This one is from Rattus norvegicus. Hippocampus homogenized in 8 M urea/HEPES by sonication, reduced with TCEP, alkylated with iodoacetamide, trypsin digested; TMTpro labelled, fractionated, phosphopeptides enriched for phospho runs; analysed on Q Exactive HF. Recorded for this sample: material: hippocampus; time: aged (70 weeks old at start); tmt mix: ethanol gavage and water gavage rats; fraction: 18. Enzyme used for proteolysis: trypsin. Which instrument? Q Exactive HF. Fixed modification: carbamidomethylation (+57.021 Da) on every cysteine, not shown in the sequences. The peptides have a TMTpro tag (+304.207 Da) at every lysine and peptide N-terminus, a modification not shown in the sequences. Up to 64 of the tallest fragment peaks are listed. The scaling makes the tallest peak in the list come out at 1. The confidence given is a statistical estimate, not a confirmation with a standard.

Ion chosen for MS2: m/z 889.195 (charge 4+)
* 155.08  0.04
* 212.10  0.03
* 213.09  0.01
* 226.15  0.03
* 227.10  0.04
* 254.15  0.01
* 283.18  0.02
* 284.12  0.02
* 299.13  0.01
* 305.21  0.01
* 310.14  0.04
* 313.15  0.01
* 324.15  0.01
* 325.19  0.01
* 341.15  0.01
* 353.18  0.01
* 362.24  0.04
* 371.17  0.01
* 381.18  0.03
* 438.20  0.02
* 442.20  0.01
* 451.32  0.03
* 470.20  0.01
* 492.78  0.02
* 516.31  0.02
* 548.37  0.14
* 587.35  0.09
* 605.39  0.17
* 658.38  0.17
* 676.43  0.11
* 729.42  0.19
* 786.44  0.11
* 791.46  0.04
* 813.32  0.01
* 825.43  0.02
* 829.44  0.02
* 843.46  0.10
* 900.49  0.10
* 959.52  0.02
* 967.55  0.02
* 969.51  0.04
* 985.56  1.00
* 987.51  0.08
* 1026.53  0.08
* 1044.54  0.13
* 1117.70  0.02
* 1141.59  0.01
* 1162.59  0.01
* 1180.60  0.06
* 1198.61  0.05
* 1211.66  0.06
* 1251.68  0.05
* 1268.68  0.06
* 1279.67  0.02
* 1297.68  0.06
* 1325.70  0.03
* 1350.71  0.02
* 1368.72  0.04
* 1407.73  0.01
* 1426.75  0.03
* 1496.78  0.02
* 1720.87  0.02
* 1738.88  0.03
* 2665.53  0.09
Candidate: GPGAAAGGGSGPGVAGAGNAGCTATGGPEPPDAGPK (0.99)
Modifications: only the fixed ones
Formula: C136[13C]14H239N41[15N]4O52S
Theoretical neutral mass: 3552.7513 Da
Matched intensity: 91%
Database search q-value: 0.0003
Protein: Metabotropic glutamate receptor 5 (Grm5, P31424)
Measured neutral mass: 3552.751 Da
Order not fixed by the main ion series: P2-G3, G16-A17, G18-A20, G21-A24, P28-E29
What each peak is: 155.08 = int PG | 212.10 = int GPG | 213.09 = int PD | 227.10 = int PE | 254.15 = int PGV | 284.12 = int GPE | 299.13 = int GSGP | 305.21 = intact tag | 310.14 = int PPD | 313.15 = int TGGP | 324.15 = int PEP | 325.19 = int PGVA | 341.15 = int GGPE | 362.24 = b1 | 381.18 = int GPEP | 438.20 = int PPDAG | 451.32 = y1 | 516.31 = b3 | 548.37 = y2 | 587.35 = b4 | 605.39 = y3 | 658.38 = b5 | 676.43 = y4 | 729.42 = b6 | 786.44 = b7 | 791.46 = y5 | 843.46 = b8 | 900.49 = b9 | 959.52 = a10 | 967.55 = y7-H2O | 969.51 = b10-H2O | 985.56 = y7 | 987.51 = b10 | 1026.53 = b11-H2O | 1044.54 = b11 | 1141.59 = b12 | 1180.60 = b13-H2O | 1198.61 = b13 | 1211.66 = y9 | 1268.68 = y10 | 1279.67 = b14-H2O | 1297.68 = b14 | 1325.70 = y11 | 1350.71 = b15-H2O | 1368.72 = b15 | 1407.73 = b16-H2O | 1426.75 = y12 | 1496.78 = b17 | 1720.87 = b20-H2O | 1738.88 = b20